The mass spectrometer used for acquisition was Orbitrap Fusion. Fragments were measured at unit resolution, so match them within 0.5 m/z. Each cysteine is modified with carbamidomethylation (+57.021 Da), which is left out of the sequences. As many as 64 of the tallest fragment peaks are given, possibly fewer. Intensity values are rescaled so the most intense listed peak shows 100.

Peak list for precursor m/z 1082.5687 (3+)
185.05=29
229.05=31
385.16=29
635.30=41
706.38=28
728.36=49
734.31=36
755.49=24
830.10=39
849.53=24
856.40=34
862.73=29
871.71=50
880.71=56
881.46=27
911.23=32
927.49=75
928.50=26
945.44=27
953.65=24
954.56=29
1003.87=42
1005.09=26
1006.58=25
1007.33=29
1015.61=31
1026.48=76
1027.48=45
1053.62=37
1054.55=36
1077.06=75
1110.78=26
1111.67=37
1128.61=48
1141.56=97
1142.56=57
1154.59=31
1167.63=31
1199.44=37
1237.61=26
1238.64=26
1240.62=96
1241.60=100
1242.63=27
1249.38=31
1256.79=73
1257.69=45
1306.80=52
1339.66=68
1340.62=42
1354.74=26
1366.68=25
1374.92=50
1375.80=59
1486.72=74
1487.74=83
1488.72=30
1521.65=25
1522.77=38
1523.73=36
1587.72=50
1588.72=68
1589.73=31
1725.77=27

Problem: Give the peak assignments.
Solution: y11 at 1141.56; y12 at 1240.62; y14 M+1 at 1487.74; y10 at 1026.48; y9 at 927.49; y14 at 1486.72; y24 2+ at 1256.79; y13 at 1339.66; y11 M+1 at 1142.56; b17 2+ at 880.71; y26 2+ at 1374.92; y15 at 1587.72; y7 at 728.36; y10 M+1 at 1027.48; b19 2+ at 1003.87; y13 M+1 at 1340.62; b6 at 635.30; b16 2+ at 830.10; y23 2+ at 1199.44; b7 at 734.31; y8 at 856.40; b2 at 229.05; y1 at 185.05; y16 2+ at 862.73; a7 at 706.38; b18-NH3 2+ or b18-H2O 2+ at 945.44; y9 M+1 at 928.50; b12 at 1237.61; b21 2+ at 1110.78; y29 3+ at 1006.58; b15 at 1521.65; b18 2+ at 953.65; b8 at 849.53

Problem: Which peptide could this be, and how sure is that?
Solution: IDLGVHVDGFIANVAHTFVVDVAQGTQVTGR(+10)
Chance of being right: 99%

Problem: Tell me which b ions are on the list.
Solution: b2, b6, b7, b8, b12, b15, b16, b17, b18, b19 and b21.

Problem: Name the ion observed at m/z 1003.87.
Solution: m/z 1003.87 is labelled b19 2+, which refers to the first 19 residues (IDLGVHVDGFIANVAHTFV), charge 2+.